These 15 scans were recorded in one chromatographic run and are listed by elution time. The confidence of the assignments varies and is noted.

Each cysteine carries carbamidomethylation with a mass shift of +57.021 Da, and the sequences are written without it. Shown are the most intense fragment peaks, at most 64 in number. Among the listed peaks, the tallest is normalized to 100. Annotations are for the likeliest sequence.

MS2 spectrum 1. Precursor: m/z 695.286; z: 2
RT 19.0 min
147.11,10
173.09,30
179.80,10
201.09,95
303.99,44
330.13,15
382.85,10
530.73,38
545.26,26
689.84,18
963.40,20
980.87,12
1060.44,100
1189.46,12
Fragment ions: 147.11 -> y1, 173.09 -> a2, 201.09 -> b2, 330.13 -> b3, 530.73 -> y9²⁺, 963.40 -> y8, 1060.44 -> y9
Suggested sequence: AEEPDDEDNEVK
Chance of being right: 0.90
Formula: C55H84N14O28

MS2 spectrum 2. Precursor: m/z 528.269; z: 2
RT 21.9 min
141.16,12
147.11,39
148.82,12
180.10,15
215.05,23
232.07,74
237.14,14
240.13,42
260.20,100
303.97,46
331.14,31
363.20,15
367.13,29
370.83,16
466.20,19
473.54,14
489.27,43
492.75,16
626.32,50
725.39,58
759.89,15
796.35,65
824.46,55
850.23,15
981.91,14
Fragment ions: 147.11 -> y1, 232.07 -> b2, 237.14 -> int(VH), 260.20 -> y2, 331.14 -> b3, 363.20 -> y7²⁺, 367.13 -> int(HGGD), 489.27 -> y5, 492.75 -> y9²⁺, 626.32 -> y6, 725.39 -> y7, 796.35 -> b8, 824.46 -> y8
Suggested sequence: ACVVHGGDLK
Chance of being right: 0.99
Formula: C44H74N14O14S

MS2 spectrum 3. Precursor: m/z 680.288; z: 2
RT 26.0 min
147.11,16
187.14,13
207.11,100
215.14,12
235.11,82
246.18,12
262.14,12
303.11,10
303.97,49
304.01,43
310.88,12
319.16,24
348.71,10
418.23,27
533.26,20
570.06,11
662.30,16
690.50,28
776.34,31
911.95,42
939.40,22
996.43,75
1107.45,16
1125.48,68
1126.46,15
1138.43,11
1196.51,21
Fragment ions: 147.11 -> y1, 207.11 -> a2, 235.11 -> b2, 262.14 -> y2, 319.16 -> y3, 418.23 -> y4, 533.26 -> y5, 662.30 -> y6, 776.34 -> y7, 939.40 -> y8, 996.43 -> y9, 1107.45 -> y10-H2O, 1125.48 -> y10, 1196.51 -> y11
Suggested sequence: YAEGYNEDVGDK
Chance of being right: 0.99
Formula: C58H82N14O24

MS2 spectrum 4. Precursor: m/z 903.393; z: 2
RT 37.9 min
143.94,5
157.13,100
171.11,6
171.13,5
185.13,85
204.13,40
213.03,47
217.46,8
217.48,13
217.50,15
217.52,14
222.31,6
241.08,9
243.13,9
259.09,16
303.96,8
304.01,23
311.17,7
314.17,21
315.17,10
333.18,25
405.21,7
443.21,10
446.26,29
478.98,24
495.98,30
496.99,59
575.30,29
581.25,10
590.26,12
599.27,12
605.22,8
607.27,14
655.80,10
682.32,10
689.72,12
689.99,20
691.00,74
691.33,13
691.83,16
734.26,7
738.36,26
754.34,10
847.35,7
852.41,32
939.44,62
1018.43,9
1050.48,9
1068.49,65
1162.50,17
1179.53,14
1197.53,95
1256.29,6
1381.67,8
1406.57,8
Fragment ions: 171.11 -> b2, 204.13 -> y2, 311.17 -> b4-H2O, 405.21 -> y4, 607.27 -> y6, 754.34 -> y7, 1162.50 -> y11, 1406.57 -> y13
Suggested sequence: AVTGADEGSYTFSDSNGK
Chance of being right: 0.90
Formula: C75H112N20O32

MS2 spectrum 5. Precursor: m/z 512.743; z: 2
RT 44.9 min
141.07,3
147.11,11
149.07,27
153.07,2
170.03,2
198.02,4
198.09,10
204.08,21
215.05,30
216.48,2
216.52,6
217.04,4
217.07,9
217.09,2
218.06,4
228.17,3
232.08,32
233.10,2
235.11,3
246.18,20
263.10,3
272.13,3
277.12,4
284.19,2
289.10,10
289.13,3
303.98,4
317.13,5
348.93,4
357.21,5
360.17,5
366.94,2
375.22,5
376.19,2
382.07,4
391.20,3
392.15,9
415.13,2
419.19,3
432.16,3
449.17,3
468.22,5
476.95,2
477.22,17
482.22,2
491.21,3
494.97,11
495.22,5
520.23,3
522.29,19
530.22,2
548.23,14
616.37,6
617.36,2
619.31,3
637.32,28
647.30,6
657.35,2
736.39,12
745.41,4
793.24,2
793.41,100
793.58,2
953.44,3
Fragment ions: 147.11 -> y1, 204.08 -> a2, 218.06 -> int(CG), 228.17 -> y2-H2O, 232.08 -> b2, 235.11 -> int(DF-CO), 246.18 -> y2, 263.10 -> int(DF), 272.13 -> int(GVD), 277.12 -> int(FE), 289.10 -> b3, 317.13 -> int(CGV), 357.21 -> y3-H2O, 375.22 -> y3, 376.19 -> int(FEV), 392.15 -> int(DFE), 419.19 -> int(GVDF), 432.16 -> int(CGVD), 468.22 -> y8-H2O²⁺, 477.22 -> y8²⁺, 491.21 -> int(VDFE), 522.29 -> y4, 619.31 -> y5-H2O, 637.32 -> y5, 736.39 -> y6, 793.41 -> y7, 953.44 -> y8
Suggested sequence: ACGVDFEVK
Chance of being right: 0.99
Formula: C44H69N11O15S

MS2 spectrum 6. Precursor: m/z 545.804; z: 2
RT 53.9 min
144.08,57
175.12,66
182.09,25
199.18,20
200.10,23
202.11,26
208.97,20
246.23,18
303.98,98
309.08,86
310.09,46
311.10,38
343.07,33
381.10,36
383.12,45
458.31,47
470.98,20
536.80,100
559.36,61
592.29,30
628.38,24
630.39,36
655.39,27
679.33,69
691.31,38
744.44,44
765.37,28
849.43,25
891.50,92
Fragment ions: 175.12 -> y1, 182.09 -> b2-H2O, 200.10 -> b2, 458.31 -> y4, 536.80 -> p-H2O²⁺, 559.36 -> y5, 630.39 -> y6, 744.44 -> y7, 891.50 -> y8
Suggested sequence: QAFNATAVIR
Chance of being right: 0.99
Formula: C48H79N15O14

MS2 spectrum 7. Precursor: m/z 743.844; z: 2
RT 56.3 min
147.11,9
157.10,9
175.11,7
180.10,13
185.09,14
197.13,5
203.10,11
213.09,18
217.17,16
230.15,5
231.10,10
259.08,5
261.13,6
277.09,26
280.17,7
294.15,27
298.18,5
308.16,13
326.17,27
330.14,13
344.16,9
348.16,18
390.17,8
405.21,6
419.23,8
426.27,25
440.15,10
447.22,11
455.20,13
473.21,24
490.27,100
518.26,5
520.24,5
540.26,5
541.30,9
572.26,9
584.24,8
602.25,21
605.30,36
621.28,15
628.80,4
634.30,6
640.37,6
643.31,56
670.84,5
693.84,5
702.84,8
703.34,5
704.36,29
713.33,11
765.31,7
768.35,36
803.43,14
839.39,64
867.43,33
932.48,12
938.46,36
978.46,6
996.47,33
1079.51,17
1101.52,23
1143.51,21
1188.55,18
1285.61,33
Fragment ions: 147.11 -> y1, 203.10 -> a2, 213.09 -> b2-H2O, 230.15 -> y2-CH4SO, 231.10 -> b2, 294.15 -> y2, 326.17 -> b3-H2O, 344.16 -> int(PVM[Oxidation]), 390.17 -> int(IM[Oxidation]E), 426.27 -> y4-CH4SO, 440.15 -> int(M[Oxidation]EY), 473.21 -> b4-H2O, 490.27 -> y4, 540.26 -> y9-CH4SO²⁺, 541.30 -> y5-CH4SO, 572.26 -> y9²⁺, 602.25 -> b5-H2O, 605.30 -> y5, 628.80 -> y10²⁺, 640.37 -> y6-CH4SO, 704.36 -> y6, 765.31 -> b6-H2O, 803.43 -> y7-CH4SO, 867.43 -> y7, 932.48 -> y8-CH4SO, 978.46 -> y8-H2O, 996.47 -> y8, 1079.51 -> y9-CH4SO, 1143.51 -> y9
Suggested sequence: ETIM[Oxidation]EYVDPVM[Oxidation]K
Chance of being right: 0.99
Formula: C64H103N13O23S2

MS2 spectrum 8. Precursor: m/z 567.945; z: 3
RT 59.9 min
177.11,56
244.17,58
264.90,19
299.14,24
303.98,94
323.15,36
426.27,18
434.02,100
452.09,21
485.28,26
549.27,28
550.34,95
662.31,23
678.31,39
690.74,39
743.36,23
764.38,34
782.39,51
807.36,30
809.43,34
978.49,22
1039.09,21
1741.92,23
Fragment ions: 244.17 -> y2, 549.27 -> y5, 678.31 -> y6, 764.38 -> b7-H2O, 782.39 -> b7, 807.36 -> y7
Suggested sequence: LMHLADTIEEGTM[Oxidation]PK
Chance of being right: 0.90
Formula: C72H120N18O25S2

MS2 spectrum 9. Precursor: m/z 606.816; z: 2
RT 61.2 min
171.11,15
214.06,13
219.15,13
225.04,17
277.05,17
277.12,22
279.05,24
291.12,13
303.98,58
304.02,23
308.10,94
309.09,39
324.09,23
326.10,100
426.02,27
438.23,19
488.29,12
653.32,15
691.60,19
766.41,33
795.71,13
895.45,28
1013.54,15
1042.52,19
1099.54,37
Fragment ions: 171.11 -> b2, 438.23 -> y3, 653.32 -> y5, 766.41 -> y6, 895.45 -> y7, 1042.52 -> y8, 1099.54 -> y9
Suggested sequence: IGFEISQYQK
Chance of being right: 0.99
Formula: C56H85N13O17

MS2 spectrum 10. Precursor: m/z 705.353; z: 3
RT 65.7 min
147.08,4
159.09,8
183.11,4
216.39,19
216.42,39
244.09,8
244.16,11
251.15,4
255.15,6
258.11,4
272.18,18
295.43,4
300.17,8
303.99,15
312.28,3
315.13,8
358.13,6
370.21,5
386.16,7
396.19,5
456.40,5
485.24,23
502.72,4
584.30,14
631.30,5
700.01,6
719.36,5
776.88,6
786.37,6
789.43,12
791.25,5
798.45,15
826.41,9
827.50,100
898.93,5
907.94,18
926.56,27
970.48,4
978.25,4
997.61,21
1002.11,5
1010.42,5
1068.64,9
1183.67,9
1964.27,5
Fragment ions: 159.09 -> Imm-W, 244.16 -> y2, 272.18 -> a2, 300.17 -> b2, 719.36 -> y14²⁺, 776.88 -> y15²⁺, 826.41 -> y16²⁺, 898.93 -> y17-H2O²⁺, 907.94 -> y17²⁺
Suggested sequence: WLYVDFGGHRPAGSEPTPK
Chance of being right: 0.90
Formula: C98H140N26O27
Another precursor seems to contribute: GAVDAAVPTNIIAAK (2+), giving 485.24 -> b6, 584.30 -> b7, 827.50 -> y8, 926.56 -> y9, 1068.64 -> y11, 1183.67 -> y12

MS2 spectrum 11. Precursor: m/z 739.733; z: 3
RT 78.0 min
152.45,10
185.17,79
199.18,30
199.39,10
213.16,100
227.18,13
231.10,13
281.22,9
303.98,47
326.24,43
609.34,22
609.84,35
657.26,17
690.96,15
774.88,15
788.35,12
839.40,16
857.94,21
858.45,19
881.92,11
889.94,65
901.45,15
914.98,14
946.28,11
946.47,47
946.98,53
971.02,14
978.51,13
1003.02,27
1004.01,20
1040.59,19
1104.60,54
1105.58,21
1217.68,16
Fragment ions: 185.17 -> a2, 199.18 -> int(LI-CO), 213.16 -> b2, 227.18 -> int(LI), 231.10 -> int(TE), 326.24 -> b3, 609.34 -> y10²⁺, 774.88 -> y13²⁺, 839.40 -> y14²⁺, 857.94 -> y15-CH4SO²⁺, 889.94 -> y15²⁺, 946.47 -> y16²⁺, 971.02 -> y17-CH4SO²⁺, 1003.02 -> y17²⁺, 1040.59 -> y9-CH4SO, 1104.60 -> y9, 1217.68 -> y10
Suggested sequence: VLIITEESDLPYM[Oxidation]RPPLSK
Chance of being right: 0.90
Formula: C100H165N23O31S

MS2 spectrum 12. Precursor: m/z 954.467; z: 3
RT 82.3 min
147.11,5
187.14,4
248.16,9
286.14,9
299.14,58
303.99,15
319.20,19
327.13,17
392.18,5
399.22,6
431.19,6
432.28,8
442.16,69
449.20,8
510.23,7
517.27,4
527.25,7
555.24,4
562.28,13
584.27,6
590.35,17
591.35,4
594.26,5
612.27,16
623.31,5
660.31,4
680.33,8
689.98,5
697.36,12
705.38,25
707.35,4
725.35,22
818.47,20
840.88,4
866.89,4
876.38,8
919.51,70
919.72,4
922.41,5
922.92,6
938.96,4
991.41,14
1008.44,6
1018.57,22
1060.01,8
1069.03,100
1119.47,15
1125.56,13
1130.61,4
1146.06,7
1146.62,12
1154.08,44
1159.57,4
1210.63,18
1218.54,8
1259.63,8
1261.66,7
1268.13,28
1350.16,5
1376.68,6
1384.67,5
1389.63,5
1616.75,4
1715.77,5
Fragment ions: 147.11 -> y1, 248.16 -> y2, 286.14 -> int(DLG), 299.14 -> a2, 319.20 -> y3, 327.13 -> b2, 392.18 -> int(YDL), 399.22 -> int(DLGL), 432.28 -> y4, 442.16 -> b3, 449.20 -> int(YDLG), 527.25 -> a4, 555.24 -> b4, 562.28 -> b9-H2O²⁺, 584.27 -> a5, 590.35 -> y6, 594.26 -> b5-H2O, 612.27 -> b5, 660.31 -> int(PYRDQ), 680.33 -> y13-NH3²⁺, 697.36 -> a6, 705.38 -> y7, 707.35 -> b6-H2O, 725.35 -> b6, 818.47 -> y8, 919.51 -> y9, 922.41 -> b15²⁺, 938.96 -> y17²⁺, 1018.57 -> y10, 1060.01 -> y19-H2O²⁺, 1069.03 -> y19²⁺, 1125.56 -> y20²⁺, 1146.62 -> y11, 1154.08 -> y21²⁺, 1210.63 -> y22²⁺, 1259.63 -> y23-NH3²⁺, 1261.66 -> y12, 1268.13 -> y23²⁺, 1376.68 -> y13, 1384.67 -> b11, 1715.77 -> b14
Suggested sequence: YYDLGLPYRDQTDDQVTIDSAIATK
Chance of being right: 0.99
Formula: C126H193N31O45

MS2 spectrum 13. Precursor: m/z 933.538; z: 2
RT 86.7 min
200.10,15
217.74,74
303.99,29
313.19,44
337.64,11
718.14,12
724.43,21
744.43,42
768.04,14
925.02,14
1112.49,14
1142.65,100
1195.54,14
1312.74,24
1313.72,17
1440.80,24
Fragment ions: 200.10 -> b2, 313.19 -> b3, 724.43 -> b8, 744.43 -> y7, 925.02 -> p-NH3²⁺, 1142.65 -> y11, 1312.74 -> y13, 1440.80 -> y15
Suggested sequence: QALLGAGLPLSTPATTINK
Chance of being right: 0.90
Formula: C83H144N22O26

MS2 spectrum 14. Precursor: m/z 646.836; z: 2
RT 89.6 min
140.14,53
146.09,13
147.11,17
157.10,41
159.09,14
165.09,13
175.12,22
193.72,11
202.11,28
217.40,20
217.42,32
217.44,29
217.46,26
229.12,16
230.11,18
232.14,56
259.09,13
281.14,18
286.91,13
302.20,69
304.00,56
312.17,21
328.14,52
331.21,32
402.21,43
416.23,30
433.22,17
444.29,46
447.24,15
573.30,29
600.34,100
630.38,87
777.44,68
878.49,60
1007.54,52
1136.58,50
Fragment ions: 157.10 -> b2, 159.09 -> Imm-W, 175.12 -> y1, 229.12 -> int(VE), 232.14 -> y2, 259.09 -> int(EE), 331.21 -> y3, 444.29 -> y4, 447.24 -> int(FWL), 630.38 -> y5, 777.44 -> y6, 878.49 -> y7, 1007.54 -> y8, 1136.58 -> y9
Suggested sequence: GVEETFWLVGR
Chance of being right: 0.99
Formula: C60H89N15O17

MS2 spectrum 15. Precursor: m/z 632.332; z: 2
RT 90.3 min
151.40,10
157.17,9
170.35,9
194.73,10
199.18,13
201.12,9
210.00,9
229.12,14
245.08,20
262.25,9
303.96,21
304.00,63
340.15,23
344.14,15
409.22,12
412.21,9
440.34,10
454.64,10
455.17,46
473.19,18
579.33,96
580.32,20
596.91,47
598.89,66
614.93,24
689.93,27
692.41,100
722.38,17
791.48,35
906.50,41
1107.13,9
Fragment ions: 201.12 -> int(LS), 229.12 -> int(DL), 245.08 -> b2, 340.15 -> b3-H2O, 344.14 -> int(DLD), 409.22 -> y3, 455.17 -> b4-H2O, 473.19 -> b4, 579.33 -> y5, 692.41 -> y6, 791.48 -> y7, 906.50 -> y8
Suggested sequence: EDLDVIGLSFR
Chance of being right: 0.65
Alternative assignments: EDLDVLGLSFR [0.35]

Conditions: The sample under study is from Danio rerio. Peptides were generated by digestion with trypsin. Measured on Q Exactive HF (HCD).